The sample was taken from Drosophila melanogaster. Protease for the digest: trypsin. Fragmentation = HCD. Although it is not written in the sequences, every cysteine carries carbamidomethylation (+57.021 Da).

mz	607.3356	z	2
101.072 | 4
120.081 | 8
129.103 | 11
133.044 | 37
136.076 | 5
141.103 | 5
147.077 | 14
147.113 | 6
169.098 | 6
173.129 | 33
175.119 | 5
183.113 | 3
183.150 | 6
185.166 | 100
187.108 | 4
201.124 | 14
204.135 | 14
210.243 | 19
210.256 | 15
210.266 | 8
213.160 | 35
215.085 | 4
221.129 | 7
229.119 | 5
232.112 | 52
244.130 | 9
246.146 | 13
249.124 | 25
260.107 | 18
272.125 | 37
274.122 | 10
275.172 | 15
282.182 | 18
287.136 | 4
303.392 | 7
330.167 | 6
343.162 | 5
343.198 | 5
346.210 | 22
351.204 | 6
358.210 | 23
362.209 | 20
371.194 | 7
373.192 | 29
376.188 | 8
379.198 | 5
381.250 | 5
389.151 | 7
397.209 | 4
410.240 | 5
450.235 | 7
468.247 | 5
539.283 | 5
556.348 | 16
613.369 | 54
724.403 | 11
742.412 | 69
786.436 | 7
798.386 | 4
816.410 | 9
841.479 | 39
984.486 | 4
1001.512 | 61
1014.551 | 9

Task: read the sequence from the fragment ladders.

The 2+ precursor at m/z 607.3356 corresponds to a neutral mass of 1212.657 Da.

y ladder, starting at 19.018 for water plus a proton, read from the C-terminus:
y1 147.113: +128.095 = K
y2 204.135: +57.022 = G
y3 275.172: +71.037 = A
y4 346.210: +71.038 = A
y6 556.348: +210.138 = a gap (could be L/I + P, in either order)
y7 613.369: +57.021 = G
y8 742.412: +129.043 = E
y9 841.479: +99.067 = V
y10 1001.512: +160.033 = C(+57.02)
Whole peptide (MH+) minus the last y ion: 212.15 = a gap (could be L/I + V, in either order)

Stepping through the b ions from the N-terminus, beginning from a proton (1.007):
b2 213.160: +212.153 = a gap (could be L/I + V, in either order)
b3 373.192: +160.032 = C(+57.02)

Combined: (212.153 Da)CVEG(210.138 Da)AAGK. These steps give only the mass of each gap.

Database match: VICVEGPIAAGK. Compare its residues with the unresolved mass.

The gap of 212.153 is VI, calculated 212.152.
The gap of 210.138 is PI, calculated 210.137.
Total: 1212.654 Da calculated, 1212.657 Da from the precursor.

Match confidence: high, 99%
What each peak is: 129.103 [y1-H2O], 133.044 [Imm-C(cam)], 147.113 [y1], 185.166 [a2], 187.108 [y2-NH3], 201.124 [internal VE-CO], 204.135 [y2], 213.160 [b2], 229.119 [internal VE], 232.112 [internal CV-CO], 260.107 [internal CV], 274.122 [internal IC], 275.172 [y3], 282.182 [internal PIA], 346.210 [y4], 373.192 [b3], 389.151 [internal CVE], 397.209 [internal EGPI], 410.240 [internal PIAAG], 556.348 [y6], 613.369 [y7], 724.403 [y8-H2O], 742.412 [y8], 841.479 [y9], 984.486 [y10-NH3], 1001.512 [y10]